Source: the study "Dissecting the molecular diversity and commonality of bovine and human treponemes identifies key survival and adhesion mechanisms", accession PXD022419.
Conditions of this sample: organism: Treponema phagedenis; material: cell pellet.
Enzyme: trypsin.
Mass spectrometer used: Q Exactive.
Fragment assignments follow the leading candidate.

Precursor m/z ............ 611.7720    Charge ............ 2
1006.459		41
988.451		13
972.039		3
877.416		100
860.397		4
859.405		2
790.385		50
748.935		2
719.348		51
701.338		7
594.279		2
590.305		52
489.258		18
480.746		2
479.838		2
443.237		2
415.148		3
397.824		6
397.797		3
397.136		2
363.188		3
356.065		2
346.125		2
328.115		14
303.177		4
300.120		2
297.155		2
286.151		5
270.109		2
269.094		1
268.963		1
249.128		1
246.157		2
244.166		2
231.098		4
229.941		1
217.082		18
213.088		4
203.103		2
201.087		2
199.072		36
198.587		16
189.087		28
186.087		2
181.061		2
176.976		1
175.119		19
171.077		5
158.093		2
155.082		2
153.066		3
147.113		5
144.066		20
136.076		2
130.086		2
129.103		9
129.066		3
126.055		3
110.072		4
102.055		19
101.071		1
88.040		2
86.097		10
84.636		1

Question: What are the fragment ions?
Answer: y7 877.416, y4 590.305, y5 719.348, y6 790.385, y8 1006.459, b2-H2O 199.072, a2 189.087, y1 175.119, imm E 102.055, y3 489.258, b2 217.082, b3-H2O 328.115, y8-H2O 988.451, y5-H2O 701.338, y2-NH3 286.151, TE-H2O internal 213.088, y2 303.177, y7-NH3 860.397, TE internal 231.098, b4-H2O 415.148, y7-H2O 859.405, AE internal 201.087, a1 88.040, TE-CO internal 203.103, b3 346.125, y1-NH3 158.093, imm Q 101.071

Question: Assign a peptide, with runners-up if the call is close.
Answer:
* DTESAETWQR (prob. 99%)

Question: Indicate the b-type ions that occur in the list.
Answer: b2 and b3.

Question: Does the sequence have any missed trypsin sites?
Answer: None were missed.